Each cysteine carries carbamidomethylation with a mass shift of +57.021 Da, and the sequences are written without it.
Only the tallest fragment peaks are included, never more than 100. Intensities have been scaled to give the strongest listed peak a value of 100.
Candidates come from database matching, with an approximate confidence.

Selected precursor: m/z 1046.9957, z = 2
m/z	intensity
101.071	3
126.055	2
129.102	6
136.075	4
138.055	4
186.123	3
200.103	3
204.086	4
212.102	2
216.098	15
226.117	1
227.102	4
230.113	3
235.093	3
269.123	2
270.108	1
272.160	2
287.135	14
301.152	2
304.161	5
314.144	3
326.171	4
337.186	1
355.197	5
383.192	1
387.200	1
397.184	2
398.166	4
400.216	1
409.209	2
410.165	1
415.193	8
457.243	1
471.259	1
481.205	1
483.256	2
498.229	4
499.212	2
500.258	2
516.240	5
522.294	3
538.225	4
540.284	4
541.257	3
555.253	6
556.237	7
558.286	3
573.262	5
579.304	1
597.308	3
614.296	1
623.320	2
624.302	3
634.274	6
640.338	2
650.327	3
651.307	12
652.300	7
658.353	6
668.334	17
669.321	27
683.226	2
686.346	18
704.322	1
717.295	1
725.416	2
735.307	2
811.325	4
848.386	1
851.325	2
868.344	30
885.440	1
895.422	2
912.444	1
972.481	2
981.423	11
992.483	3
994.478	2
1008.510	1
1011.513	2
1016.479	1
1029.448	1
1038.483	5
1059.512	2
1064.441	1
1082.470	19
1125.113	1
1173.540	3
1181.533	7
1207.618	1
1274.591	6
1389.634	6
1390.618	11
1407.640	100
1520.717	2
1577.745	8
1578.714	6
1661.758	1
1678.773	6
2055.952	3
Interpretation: TNAQTGLPEVTIGKCSSNTD 99%
Modifications: only the fixed ones; Calculated mass: 2091.9743 Da; Mass error: +1.2 ppm; Intensity explained: 74%; Bond coverage: 13 of 19; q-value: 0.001; Measured neutral mass: 2091.977 Da; Residues the ladder does not order: T1-N2, P8-E9, C15-N18, T19-D20
Fragment annotation: [(101.071, "imm Q"), (186.123, "internal-GK"), (200.103, "internal-AQ"), (212.102, "internal-QT-H2O"), (216.098, "b2"), (227.102, "internal-PE"), (230.113, "internal-QT"), (235.093, "y2"), (269.123, "b3-H2O"), (270.108, "b3-NH3"), (272.160, "internal-TGL"), (287.135, "b3"), (301.152, "internal-AQT"), (314.144, "internal-NAQ"), (326.171, "internal-PEV"), (387.200, "a4"), (397.184, "b4-H2O"), (398.166, "b4-NH3"), (400.216, "internal-QTGL"), (415.193, "b4"), (498.229, "b5-H2O"), (499.212, "b5-NH3"), (516.240, "b5"), (555.253, "b6-H2O"), (556.237, "b6-NH3"), (573.262, "b6"), (658.353, "a7"), (668.334, "b7-H2O"), (669.321, "b7-NH3"), (683.226, "y6"), (686.346, "b7"), (704.322, "y13++"), (811.325, "y7"), (851.325, "y8-NH3"), (868.344, "y8"), (895.422, "b9-NH3"), (912.444, "b9"), (981.423, "y9"), (994.478, "b10-NH3"), (1011.513, "b10"), (1038.483, "precursor-NH3++"), (1082.470, "y10"), (1181.533, "y11"), (1207.618, "b12-H2O"), (1389.634, "y13-H2O"), (1390.618, "y13-NH3"), (1407.640, "y13"), (1520.717, "y14"), (1577.745, "y15"), (1661.758, "y16-NH3"), (1678.773, "y16")]

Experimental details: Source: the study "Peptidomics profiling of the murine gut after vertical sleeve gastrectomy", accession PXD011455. organism=Mus musculus. The sample: extract: 80% acetonitrile supernatant, HLB solid phase extraction, reduced and alkylated peptides. The peptides were analyzed without enzymatic digestion. These spectra were measured on Q Exactive.